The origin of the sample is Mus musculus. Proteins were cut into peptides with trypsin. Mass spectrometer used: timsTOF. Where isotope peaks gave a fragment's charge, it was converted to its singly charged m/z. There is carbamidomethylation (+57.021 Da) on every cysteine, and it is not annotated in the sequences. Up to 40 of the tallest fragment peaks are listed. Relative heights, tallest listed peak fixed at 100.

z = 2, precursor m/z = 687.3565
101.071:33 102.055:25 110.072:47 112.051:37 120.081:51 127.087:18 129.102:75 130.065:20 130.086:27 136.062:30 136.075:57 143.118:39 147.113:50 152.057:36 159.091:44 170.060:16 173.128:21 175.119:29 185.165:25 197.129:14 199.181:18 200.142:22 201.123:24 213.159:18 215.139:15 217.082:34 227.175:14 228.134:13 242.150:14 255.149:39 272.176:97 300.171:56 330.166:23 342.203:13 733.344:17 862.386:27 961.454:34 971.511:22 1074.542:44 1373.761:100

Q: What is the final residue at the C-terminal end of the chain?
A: Lysine (K)

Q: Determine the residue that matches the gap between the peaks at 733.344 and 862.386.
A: The observed gap, 129.042, agrees with the residue mass of glutamate (E), 129.043.

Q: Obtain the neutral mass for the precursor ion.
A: Neutral mass: 1372.698 Da; formula: (m/z − 1.00728) × 2.

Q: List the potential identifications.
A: WLLVENETNQK (99%)

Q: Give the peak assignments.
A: Imm-Q (101.071); Imm-E (102.055); y1-H2O (129.102); y1-NH3 (130.086); y1 (147.113); Imm-W (159.091); a2 (272.176); b2 (300.171); int. LVE (342.203); y6 (733.344); y7 (862.386); y8 (961.454); y9 (1074.542)

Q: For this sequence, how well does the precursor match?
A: The computed m/z is 687.3566; the error is therefore -0.2 ppm.

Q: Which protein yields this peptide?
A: von Willebrand factor A domain-containing protein 8 (Vwa8, Q8CC88), residues 1279 to 1289.

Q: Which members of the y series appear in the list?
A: y1, y6, y7, y8 and y9.

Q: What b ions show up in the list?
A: b2.